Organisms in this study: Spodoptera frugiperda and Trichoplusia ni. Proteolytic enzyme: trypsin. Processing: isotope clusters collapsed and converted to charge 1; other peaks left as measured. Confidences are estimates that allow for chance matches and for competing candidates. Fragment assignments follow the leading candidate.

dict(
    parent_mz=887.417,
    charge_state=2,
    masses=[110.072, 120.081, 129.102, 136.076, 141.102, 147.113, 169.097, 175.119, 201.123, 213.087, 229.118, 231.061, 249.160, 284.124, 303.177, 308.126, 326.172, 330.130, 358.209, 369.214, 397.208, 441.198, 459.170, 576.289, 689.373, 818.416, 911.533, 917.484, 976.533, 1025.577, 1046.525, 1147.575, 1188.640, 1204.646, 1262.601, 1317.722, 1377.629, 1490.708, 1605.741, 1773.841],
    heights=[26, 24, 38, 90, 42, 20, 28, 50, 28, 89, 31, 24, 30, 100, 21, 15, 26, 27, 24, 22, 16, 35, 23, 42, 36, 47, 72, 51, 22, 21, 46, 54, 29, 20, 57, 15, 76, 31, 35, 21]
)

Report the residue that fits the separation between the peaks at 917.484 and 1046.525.
The spacing comes out at 129.041. That corresponds to glutamate (E), residue mass 129.043.

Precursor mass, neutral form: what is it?
Subtract 1.00728 from the m/z and multiply the result by 2: 1772.819 Da.

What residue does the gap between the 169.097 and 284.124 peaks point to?
They sit 115.027 apart, and that matches aspartate (D) (residue mass 115.027).

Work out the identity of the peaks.
- y(1) +R, 175.119
- y(3) +GA, 303.177
- y(5) +SW, 576.289
- y(6) +I, 689.373
- y(7) +E, 818.416
- y(8) +V, 917.484
- y(9) +E, 1046.525
- y(10) +T, 1147.575
- y(11) +D, 1262.601
- y(12) +D, 1377.629
- y(13) +L, 1490.708
- y(14) +D, 1605.741
- b(2) +AP, 169.097
- b(3) +D, 284.124
- b(4) +L, 397.208
- a(2), 141.102
- a(4), 369.214
- internal IS, 201.123
- internal PD, 213.087
- internal DL, 229.118
- internal DD, 231.061
- internal PDL, 326.172
- internal PDLD, 441.198
- internal DLDD, 459.170

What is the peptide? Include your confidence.
APDLDDTEVEISWGAR
Match probability: 99%

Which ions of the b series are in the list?
b2, b3 and b4.